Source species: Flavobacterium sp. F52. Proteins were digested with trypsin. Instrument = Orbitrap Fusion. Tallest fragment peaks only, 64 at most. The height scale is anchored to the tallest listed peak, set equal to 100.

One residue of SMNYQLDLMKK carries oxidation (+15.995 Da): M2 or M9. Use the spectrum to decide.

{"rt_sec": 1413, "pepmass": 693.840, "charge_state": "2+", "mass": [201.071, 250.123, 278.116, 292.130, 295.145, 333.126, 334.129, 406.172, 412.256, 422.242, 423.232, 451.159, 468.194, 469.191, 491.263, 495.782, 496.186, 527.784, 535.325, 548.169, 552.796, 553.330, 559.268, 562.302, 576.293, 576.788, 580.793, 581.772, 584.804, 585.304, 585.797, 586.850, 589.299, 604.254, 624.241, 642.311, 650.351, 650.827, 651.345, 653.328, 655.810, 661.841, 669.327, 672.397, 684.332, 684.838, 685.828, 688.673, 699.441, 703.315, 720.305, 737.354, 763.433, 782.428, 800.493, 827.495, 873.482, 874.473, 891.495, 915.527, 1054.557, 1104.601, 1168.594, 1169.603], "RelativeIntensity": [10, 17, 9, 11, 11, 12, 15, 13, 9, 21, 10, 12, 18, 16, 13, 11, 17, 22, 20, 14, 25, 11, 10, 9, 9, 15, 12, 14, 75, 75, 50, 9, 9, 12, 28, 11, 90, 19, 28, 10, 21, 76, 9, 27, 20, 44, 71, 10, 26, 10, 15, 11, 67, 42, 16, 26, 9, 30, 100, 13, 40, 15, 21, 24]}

The site of modification is M9; the peptide is SMNYQLDLM(ox)KK. Ion evidence (y9 2+ at 584.804, y5 at 650.351 and y7 at 891.495) fits M9, not M2.

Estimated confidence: confident, 99%
Fragment matches:
422.242  y3
535.325  y4
650.351  y5
763.433  y6
891.495  y7
1054.557  y8
527.784  y8 2+
1168.594  y9
584.804  y9 2+
333.126  b3
496.186  b4
624.241  b5
699.441  y6-CH4SO
827.495  y7-CH4SO
873.482  y7-H2O
874.473  y7-NH3
495.782  y8-CH4SO 2+
1104.601  y9-CH4SO
576.293  y9-NH3 2+
201.071  b2-H2O
720.305  b6-NH3
661.841  prec-CH4SO 2+
684.838  prec-H2O 2+
292.130  int YQ
406.172  int NYQ
585.304  y9 2+ iso1
1169.603  y9 iso1